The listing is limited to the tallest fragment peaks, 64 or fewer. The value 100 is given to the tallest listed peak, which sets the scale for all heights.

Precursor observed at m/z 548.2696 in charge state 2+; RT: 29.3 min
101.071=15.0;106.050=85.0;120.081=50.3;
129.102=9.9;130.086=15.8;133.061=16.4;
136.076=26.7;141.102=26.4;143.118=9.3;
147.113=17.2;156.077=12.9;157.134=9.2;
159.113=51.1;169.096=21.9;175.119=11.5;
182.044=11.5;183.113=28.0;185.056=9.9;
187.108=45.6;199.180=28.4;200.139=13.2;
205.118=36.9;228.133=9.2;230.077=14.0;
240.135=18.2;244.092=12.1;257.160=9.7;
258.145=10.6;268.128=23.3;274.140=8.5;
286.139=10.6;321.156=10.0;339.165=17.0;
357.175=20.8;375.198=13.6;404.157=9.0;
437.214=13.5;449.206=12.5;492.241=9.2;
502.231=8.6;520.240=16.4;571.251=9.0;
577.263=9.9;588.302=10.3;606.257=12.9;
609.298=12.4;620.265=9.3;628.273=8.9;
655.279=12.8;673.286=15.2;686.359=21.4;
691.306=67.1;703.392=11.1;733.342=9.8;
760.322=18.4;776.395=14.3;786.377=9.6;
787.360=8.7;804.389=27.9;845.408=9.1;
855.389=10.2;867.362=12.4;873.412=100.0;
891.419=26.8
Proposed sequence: APSTYGGGLSVS (near certain)
Modifications: none
Formula: C47H74N12O18
Calculated mass: 1094.5244 Da
Mass error: +0.2 ppm
Explained intensity: 54%
Cleavages seen: 8 of 11
Measured neutral mass: 1094.525 Da
Stretches of unproven order: A1-P2, S3-T4
Peak assignments: 873.412 = b10-H2O, 106.050 = y1, 691.306 = b8, 187.108 = y2-H2O, 205.118 = y2, 804.389 = b9, 891.419 = b10, 136.076 = imm(Y), 141.102 = a2, 268.128 = internal-PST-H2O, 169.096 = b2, 357.175 = b4, 240.135 = internal-GLS-H2O, 339.165 = b4-H2O, 520.240 = b5, 673.286 = b8-H2O, 776.395 = a9, 449.206 = internal-PSTY, 258.145 = internal-GLS, 286.139 = internal-PST, 577.263 = b6, 786.377 = b9-H2O, 228.133 = a3, 502.231 = b5-H2O, 274.140 = y3-H2O

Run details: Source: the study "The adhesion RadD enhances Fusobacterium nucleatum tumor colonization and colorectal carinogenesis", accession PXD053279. Sample from Homo sapiens. The sample: strain: HCT116 (prey membrane proteins); material: streptavidin pull-down eluate; genotype: radD deletion F. nucleatum bait; treatment: bait: biotinylated F. nucleatum membrane proteins. Protease used: trypsin. Instrument: Q Exactive HF; fragmentation: HCD.